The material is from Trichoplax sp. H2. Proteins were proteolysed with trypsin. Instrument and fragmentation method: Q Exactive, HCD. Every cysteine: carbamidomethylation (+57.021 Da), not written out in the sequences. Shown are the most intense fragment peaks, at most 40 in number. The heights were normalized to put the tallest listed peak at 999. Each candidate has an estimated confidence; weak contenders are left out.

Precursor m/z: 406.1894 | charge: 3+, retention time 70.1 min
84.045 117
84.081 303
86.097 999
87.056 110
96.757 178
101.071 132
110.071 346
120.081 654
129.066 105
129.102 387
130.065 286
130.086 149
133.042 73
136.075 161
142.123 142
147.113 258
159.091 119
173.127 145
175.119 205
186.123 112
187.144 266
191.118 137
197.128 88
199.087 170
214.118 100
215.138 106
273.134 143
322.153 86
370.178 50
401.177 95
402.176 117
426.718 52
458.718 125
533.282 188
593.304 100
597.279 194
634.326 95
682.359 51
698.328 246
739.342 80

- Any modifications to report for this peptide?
  Yes. To report: oxidation on M8.

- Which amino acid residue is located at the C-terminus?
  R (arginine).

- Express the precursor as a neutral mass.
  Taking the proton mass 1.00728 off the m/z and then multiplying by 3 gives 1215.546 Da.

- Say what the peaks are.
  175.119 [y1], 322.153 [y2], 402.176 [y6(2+)], 458.718 [y7(2+)], 370.178 [y6-CH4SO(2+)], 426.718 [y7-CH4SO(2+)], 87.056 [a1], 273.134 [a2], 84.045 [immonium E-H2O], 86.097 [immonium L/I], 110.071 [immonium H], 159.091 [immonium W]

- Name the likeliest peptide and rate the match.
  NWLTNHEM(ox)R
Confidence in the match: very high

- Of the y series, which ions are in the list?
  y1, y2, y6 and y7.

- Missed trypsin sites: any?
  There are none.